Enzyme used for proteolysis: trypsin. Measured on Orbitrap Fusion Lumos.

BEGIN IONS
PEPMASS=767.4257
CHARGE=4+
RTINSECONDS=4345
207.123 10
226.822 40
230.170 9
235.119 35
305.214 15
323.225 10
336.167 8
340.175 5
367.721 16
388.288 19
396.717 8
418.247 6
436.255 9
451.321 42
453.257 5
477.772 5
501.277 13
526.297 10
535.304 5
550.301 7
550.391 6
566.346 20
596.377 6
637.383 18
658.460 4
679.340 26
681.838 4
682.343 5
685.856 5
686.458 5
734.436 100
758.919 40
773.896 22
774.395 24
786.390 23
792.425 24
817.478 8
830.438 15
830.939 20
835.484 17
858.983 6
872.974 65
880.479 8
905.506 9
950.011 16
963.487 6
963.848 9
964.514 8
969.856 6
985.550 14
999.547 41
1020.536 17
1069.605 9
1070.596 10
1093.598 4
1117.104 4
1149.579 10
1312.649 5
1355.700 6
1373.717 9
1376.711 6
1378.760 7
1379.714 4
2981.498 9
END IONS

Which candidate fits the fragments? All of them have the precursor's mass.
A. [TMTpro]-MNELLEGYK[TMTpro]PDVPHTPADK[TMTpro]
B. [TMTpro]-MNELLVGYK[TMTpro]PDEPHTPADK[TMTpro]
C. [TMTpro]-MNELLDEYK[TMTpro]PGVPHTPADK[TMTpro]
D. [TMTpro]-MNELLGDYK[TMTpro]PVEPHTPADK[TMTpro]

Choice C ([TMTpro]-MNELLDEYK[TMTpro]PGVPHTPADK[TMTpro]). Matching b and y ions: 16 for A, 15 for B, 20 for C and 15 for D.

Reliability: 0.99
Matched peaks: PH-CO internal 207.123, PH internal 235.119, cleaved tag 305.214, PHT internal 336.167, y4²⁺ 367.721, y5²⁺ 418.247, b1 436.255, y1 451.321, y6-H2O²⁺ 477.772, y7-H2O²⁺ 526.297, y7²⁺ 535.304, b2 550.301, y2 566.346, YK[TMTpro] internal 596.377, y3 637.383, b3 679.340, y4 734.436, b4 792.425, y5-H2O 817.478, y5 835.484, b9²⁺ 872.974, b5 905.506, b11²⁺ 950.011, b12²⁺ 999.547, b6 1020.536, y7 1069.605, b7 1149.579, b8 1312.649